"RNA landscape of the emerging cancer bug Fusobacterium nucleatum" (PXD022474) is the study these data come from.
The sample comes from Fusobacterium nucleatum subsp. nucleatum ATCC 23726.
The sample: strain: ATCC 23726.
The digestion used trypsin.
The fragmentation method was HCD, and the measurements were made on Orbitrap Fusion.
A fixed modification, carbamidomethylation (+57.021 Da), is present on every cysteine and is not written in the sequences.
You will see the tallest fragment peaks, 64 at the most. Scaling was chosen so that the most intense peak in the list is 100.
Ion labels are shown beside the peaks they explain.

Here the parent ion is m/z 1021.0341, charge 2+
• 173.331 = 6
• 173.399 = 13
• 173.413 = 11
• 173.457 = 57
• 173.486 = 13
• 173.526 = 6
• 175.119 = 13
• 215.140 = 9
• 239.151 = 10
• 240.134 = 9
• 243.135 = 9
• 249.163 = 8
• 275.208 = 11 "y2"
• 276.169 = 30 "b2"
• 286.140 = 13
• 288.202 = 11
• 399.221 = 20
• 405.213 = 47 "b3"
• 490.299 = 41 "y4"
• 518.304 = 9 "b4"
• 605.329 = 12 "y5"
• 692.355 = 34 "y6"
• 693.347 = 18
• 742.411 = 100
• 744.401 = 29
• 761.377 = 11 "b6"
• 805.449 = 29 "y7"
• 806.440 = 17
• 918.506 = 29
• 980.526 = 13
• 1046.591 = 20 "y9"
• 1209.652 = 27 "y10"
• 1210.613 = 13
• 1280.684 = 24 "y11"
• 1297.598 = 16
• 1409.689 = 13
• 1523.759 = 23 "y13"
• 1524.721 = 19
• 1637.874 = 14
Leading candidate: FKEINEAYQILSDSQKK, probability 0.99
Chemical formula: C91H145N23O30; Calculated monoisotopic mass: 2040.0528 Da; Backbone bonds with an ion: 11 of 16; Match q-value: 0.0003; Protein match: Chaperone protein DnaJ (dnaJ, Q8RH03); Residues: 52-68; Precursor neutral mass: 2040.054 Da; Order taken from the database: F1-K2, N5-E6, Q9-I10, S14-Q15